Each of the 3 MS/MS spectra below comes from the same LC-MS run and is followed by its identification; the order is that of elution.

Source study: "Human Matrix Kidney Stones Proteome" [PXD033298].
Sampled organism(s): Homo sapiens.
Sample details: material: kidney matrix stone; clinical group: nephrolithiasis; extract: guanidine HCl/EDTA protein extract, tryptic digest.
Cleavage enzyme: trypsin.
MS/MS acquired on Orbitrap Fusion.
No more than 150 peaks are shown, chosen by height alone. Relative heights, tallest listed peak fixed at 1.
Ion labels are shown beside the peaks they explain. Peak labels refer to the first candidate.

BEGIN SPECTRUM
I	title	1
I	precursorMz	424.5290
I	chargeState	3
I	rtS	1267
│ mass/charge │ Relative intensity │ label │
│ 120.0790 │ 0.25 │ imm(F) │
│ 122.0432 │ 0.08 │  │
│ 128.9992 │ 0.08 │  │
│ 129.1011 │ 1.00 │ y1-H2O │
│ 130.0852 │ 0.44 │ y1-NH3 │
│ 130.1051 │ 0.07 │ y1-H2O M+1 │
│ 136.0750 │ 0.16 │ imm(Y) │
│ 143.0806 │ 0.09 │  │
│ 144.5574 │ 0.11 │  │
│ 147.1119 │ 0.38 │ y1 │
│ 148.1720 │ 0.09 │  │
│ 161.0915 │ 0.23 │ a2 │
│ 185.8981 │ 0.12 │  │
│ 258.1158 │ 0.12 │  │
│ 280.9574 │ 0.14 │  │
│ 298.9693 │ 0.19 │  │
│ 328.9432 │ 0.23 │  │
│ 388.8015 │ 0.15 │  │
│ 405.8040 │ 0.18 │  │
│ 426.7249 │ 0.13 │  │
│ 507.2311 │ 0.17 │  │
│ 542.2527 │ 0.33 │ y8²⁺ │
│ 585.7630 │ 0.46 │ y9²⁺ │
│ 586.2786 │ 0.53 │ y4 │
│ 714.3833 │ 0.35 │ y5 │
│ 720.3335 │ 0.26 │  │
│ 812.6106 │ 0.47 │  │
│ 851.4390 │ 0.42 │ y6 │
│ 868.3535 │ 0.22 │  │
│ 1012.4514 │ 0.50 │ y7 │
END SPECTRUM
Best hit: TSAC[+58.0055]HKYFEK (prob. 90%)

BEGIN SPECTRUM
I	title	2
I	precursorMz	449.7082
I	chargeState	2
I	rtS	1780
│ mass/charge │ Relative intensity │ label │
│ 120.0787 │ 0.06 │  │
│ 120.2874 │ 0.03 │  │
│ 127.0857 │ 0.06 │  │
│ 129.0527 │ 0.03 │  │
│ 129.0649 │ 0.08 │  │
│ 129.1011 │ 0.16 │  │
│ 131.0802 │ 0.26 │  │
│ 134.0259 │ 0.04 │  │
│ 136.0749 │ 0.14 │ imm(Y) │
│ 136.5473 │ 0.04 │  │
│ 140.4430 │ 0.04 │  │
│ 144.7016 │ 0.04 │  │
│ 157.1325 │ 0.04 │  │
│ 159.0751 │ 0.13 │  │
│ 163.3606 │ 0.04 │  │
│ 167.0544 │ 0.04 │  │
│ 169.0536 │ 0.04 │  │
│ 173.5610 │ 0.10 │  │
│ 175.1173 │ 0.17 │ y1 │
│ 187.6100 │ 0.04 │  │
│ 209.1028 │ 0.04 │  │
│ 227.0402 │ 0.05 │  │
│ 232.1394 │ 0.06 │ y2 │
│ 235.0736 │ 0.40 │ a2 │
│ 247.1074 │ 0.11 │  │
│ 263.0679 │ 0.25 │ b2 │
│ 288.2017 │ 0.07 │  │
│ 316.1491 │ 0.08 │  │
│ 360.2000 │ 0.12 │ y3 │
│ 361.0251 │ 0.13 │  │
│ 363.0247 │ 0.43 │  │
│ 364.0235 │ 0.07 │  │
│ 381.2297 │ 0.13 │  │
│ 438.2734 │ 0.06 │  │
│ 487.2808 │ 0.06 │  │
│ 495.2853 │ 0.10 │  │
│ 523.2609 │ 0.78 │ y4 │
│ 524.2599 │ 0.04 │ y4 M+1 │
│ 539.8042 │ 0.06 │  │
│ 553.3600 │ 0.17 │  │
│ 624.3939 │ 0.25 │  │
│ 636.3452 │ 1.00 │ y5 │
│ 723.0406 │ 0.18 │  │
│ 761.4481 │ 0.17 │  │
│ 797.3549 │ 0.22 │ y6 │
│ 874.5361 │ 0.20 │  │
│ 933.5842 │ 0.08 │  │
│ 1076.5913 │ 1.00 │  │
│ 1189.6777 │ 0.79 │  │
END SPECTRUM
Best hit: TC[+58.0055]IYQGR (prob. 90%)

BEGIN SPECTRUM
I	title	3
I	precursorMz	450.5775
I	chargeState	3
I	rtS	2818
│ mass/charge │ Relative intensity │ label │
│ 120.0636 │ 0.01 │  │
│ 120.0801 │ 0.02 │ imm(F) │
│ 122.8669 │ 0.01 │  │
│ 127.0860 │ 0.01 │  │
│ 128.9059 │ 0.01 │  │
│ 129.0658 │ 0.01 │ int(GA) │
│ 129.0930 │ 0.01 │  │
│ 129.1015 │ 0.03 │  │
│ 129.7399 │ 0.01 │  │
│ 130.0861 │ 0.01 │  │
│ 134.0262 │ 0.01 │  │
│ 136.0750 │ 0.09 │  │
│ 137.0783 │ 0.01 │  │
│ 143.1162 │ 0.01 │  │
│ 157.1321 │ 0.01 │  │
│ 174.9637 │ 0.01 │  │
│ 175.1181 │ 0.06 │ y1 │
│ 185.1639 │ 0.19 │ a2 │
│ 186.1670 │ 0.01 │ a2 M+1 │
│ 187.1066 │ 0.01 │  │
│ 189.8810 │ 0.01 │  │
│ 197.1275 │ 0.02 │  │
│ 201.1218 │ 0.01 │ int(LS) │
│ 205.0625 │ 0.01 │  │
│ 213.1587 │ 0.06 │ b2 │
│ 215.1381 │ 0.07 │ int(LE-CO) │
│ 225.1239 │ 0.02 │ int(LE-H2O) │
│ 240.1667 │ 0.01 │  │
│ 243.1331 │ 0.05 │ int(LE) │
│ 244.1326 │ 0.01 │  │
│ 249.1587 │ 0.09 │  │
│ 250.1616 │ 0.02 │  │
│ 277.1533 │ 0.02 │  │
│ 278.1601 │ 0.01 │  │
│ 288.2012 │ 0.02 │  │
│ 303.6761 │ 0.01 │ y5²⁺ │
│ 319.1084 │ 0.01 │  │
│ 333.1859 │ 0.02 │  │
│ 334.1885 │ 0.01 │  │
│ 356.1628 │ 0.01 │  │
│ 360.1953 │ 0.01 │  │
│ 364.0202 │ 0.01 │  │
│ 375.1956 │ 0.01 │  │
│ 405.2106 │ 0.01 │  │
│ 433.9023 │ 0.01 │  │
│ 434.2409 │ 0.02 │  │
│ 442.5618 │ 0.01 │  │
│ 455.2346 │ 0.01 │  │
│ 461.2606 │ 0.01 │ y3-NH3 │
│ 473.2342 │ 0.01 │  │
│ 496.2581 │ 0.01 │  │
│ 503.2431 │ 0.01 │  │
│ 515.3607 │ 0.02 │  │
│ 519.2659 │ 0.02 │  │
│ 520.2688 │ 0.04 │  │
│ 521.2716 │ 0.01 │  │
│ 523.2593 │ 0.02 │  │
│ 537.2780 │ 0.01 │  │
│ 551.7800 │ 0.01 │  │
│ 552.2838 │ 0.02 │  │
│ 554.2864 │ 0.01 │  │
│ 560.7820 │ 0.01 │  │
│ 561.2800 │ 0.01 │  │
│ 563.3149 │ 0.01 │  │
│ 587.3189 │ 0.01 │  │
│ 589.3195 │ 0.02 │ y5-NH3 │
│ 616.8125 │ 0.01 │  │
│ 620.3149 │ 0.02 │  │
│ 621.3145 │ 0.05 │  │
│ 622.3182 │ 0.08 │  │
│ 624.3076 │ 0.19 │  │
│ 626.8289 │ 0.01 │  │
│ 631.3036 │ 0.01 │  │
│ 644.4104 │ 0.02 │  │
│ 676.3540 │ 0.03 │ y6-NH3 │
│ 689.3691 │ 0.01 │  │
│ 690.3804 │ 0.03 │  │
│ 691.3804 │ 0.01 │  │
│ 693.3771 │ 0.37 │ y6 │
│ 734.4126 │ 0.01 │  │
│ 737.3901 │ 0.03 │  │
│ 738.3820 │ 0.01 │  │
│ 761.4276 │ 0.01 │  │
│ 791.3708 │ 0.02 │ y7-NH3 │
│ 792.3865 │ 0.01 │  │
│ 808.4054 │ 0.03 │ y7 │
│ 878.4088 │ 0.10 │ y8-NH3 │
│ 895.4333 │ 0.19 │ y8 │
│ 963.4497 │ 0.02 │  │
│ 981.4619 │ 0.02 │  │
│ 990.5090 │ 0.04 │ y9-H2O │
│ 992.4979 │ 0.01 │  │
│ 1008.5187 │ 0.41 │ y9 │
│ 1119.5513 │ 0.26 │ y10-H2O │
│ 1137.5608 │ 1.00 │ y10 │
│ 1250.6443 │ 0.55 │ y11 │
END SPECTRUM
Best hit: VLELSDSGAFRR (prob. 99%)